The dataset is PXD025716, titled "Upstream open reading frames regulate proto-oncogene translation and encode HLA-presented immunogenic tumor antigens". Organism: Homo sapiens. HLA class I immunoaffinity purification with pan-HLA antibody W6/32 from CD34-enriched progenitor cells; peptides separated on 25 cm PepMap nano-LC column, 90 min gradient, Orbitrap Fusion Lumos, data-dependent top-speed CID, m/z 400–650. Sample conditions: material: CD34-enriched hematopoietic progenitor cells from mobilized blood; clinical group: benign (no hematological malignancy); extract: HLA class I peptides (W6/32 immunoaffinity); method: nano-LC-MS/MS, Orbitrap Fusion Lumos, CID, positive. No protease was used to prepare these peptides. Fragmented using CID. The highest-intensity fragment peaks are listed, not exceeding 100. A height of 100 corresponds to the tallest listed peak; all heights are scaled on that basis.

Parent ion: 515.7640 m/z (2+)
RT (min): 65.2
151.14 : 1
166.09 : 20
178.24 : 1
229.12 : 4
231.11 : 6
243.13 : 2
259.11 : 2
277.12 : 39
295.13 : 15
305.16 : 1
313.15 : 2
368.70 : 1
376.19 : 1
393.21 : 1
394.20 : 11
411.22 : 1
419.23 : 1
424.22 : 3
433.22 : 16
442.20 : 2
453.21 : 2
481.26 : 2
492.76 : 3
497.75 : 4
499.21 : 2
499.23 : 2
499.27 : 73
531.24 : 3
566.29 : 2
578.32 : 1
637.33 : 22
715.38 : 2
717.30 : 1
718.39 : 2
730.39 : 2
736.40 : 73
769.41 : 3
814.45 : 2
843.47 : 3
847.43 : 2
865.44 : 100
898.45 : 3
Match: DTVHLAVEF
Certainty: 99%
Molecular formula: C47H71N11O15
Calculated mass: 1029.5131 Da
Precursor mass error: +0.3 ppm
From protein: Leucine-rich alpha-2-glycoprotein (LRG1, P02750)
Organism: Homo sapiens
Observed mass: 1029.513 Da
Order not shown by the fragments: D1-T2
Peak labels: 865.44 b8, 736.40 b7, 277.12 y2-H2O, 637.33 b6, 166.09 y1, 433.22 b8²⁺, 295.13 y2, 394.20 y3, 229.12 internal VE, 424.22 b8-H2O²⁺, 715.38 y6, 814.45 y7, 847.43 b8-H2O, 566.29 b5, 718.39 b7-H2O, 453.21 b4, 376.19 y3-H2O, 368.70 b7²⁺, 578.32 y5